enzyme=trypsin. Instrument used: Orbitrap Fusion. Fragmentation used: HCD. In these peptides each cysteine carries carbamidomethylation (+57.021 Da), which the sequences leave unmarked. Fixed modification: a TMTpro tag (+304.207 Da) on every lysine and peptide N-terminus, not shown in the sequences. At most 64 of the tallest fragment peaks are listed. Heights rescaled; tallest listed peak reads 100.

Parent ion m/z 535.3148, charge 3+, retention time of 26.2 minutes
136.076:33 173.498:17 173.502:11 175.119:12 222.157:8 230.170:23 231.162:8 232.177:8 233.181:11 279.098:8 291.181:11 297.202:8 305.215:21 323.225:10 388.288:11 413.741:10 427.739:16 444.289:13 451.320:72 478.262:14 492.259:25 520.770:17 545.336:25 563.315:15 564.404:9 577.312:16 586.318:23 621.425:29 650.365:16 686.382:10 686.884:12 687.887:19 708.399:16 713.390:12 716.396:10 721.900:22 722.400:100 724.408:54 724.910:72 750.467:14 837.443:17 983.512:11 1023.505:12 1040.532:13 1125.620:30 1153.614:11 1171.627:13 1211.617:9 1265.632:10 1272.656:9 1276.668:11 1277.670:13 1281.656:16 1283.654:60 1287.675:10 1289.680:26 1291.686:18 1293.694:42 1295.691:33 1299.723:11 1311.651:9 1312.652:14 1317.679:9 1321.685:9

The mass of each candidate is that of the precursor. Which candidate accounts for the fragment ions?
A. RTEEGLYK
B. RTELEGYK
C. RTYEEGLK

C
In terms of matched b and y ions, the counts are 4 for A, 4 for B and 12 for C.

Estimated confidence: 99%
Ions assigned:
451.32 → y1
564.40 → y2
621.43 → y3
750.47 → y4
231.16 → b1^2
427.74 → b4^2
983.51 → b5
492.26 → b5^2
1040.53 → b6
520.77 → b6^2
1153.61 → b7
577.31 → b7^2
1125.62 → y7-H2O
563.32 → y7-H2O^2
545.34 → b2-NH3
708.40 → b3-NH3
837.44 → b4-NH3
1023.51 → b6-NH3
136.08 → imm. Y
305.22 → whole tag